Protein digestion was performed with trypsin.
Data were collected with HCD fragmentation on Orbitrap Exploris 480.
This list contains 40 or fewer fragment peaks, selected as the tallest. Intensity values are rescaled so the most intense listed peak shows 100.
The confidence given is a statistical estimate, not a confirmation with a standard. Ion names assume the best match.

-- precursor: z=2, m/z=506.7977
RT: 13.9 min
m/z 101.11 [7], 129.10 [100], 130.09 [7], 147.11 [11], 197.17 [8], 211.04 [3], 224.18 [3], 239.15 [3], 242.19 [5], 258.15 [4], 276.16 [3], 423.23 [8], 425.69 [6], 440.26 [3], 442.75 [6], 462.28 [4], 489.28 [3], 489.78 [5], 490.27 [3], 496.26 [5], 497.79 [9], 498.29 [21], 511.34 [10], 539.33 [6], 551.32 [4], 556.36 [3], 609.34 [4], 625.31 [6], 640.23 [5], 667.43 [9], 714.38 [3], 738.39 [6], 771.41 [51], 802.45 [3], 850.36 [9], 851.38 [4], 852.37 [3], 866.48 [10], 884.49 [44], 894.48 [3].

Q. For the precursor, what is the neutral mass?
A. The calculation (m/z − 1.00728) × 2 returns 1011.581 Da.

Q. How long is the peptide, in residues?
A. It contains 8 residues.

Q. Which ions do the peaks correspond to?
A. 101.11: a1 | 129.10: y1-H2O | 130.09: y1-NH3 | 147.11: y1 | 224.18: b2-H2O | 242.19: b2 | 258.15: y2-H2O | 276.16: y2 | 423.23: y3 | 442.75: y7++ | 462.28: b4 | 496.26: internal-GYKF | 497.79: prec-H2O++ | 498.29: prec-NH3++ | 551.32: y4 | 714.38: y5 | 771.41: y6 | 866.48: b7 | 884.49: y7

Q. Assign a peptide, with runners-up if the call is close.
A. KLGYKFEK
ID confidence: 99%

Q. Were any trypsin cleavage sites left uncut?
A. Yes, 2; the enzyme did not cut after K1 and K5.

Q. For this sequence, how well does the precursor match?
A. We calculate m/z 506.7949, so the error is +5.5 ppm.

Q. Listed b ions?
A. b2, b4 and b7.

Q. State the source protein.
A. Ketoisovalerate oxidoreductase (GFC01_08270, A0A6N7IQB5, Desulfofundulus thermobenzoicus), residues 158 to 165; the same sequence is also encoded elsewhere (other genes: 1).